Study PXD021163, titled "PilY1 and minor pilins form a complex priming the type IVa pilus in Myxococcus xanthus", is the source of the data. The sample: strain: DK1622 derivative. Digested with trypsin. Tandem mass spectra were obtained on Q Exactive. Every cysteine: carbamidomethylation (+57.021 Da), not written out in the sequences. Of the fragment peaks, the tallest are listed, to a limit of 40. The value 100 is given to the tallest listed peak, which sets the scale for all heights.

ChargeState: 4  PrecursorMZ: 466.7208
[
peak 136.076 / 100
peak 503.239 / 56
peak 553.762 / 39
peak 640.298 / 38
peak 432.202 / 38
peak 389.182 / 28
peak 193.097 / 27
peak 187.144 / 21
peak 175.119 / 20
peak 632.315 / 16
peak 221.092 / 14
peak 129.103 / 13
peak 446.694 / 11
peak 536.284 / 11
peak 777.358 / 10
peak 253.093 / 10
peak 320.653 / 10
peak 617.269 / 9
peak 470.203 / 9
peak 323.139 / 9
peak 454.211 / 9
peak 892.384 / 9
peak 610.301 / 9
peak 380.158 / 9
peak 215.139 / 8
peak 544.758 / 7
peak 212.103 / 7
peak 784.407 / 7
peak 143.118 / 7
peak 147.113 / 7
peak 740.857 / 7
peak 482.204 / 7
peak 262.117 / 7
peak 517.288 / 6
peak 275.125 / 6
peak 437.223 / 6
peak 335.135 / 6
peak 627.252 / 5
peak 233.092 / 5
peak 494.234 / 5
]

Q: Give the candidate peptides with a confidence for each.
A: YGYGGFITLDHHAPCR (confidence 99%)

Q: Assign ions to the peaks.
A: immonium Y = 136.076; y1 = 175.119; internal IT-CO = 187.144; a2 = 193.097; internal IT = 215.139; b2 = 221.092; internal DH = 253.093; internal GGF = 262.117; internal HH = 275.125; y5 2+ = 320.653; internal GYGG = 335.135; y6 2+ = 389.182; y3 = 432.202; y7 2+ = 446.694; y4 = 503.239; y9-H2O 2+ = 544.758; y9 2+ = 553.762; y10 2+ = 610.301; b6-H2O = 627.252; y5 = 640.298; y13 2+ = 740.857; y6 = 777.358; y7 = 892.384

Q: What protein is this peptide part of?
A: 2-amino-3-carboxymuconate-6-semialdehyde decarboxylase (MXAN_0918, Q1DDU4), residues 21 to 36.

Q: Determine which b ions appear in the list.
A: b2.

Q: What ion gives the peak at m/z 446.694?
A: m/z 446.694 corresponds to y7 2+, i.e. the last 7 residues (DHHAPCR), charge 2+.